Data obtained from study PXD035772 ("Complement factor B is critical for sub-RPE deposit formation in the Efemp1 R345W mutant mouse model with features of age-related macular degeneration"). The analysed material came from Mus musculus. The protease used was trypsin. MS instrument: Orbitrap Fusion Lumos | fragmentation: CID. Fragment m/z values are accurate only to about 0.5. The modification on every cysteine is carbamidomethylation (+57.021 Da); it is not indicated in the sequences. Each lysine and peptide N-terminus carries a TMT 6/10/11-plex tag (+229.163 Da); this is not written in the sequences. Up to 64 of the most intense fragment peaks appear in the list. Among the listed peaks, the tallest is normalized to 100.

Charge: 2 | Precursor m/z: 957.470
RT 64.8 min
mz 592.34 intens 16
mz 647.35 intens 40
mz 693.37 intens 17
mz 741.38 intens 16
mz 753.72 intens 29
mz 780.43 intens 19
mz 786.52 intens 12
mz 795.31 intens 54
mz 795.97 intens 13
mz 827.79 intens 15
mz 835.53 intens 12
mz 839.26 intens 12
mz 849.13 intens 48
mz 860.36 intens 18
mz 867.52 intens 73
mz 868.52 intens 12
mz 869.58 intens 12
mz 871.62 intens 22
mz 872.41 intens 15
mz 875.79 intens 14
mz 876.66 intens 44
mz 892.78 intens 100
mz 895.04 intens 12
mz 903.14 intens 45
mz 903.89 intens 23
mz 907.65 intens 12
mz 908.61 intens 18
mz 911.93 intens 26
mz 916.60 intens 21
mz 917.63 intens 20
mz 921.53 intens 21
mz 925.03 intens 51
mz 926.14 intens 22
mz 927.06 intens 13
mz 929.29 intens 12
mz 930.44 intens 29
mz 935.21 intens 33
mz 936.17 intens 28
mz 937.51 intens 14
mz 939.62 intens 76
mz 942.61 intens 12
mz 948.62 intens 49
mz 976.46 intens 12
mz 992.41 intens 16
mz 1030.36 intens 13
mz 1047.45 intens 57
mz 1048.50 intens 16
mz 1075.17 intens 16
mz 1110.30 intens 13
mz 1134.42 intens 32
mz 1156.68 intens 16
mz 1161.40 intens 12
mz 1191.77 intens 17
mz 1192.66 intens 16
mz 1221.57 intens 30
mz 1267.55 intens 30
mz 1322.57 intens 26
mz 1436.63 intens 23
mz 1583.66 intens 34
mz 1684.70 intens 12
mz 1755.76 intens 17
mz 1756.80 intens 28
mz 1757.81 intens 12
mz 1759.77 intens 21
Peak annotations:
m/z 867.52: b6
m/z 1047.45: y10
m/z 948.62: p-H2O²⁺
m/z 647.35: y6
m/z 1583.66: y15
m/z 1134.42: y11
m/z 1221.57: y12
m/z 1267.55: b10
m/z 1322.57: y13
m/z 1436.63: y14
m/z 780.43: b5
m/z 693.37: b4
m/z 592.34: b3
m/z 1048.50: y10 isotope
m/z 868.52: b6 isotope
Rank 1: TFNTSSPSSEGSLSQR (confidence 85%)
Modified residues: only the fixed ones
Elemental formula: C76[13C]4H129N22[15N]O31
Calculated monoisotopic mass: 1912.9329 Da
Intensity explained: 29%
Bond coverage: 7 of 15
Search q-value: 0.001
Protein match: RAF proto-oncogene serine/threonine-protein kinase (Raf1, Q99N57)
Position in protein: 239-254
Observed mass: 1912.925 Da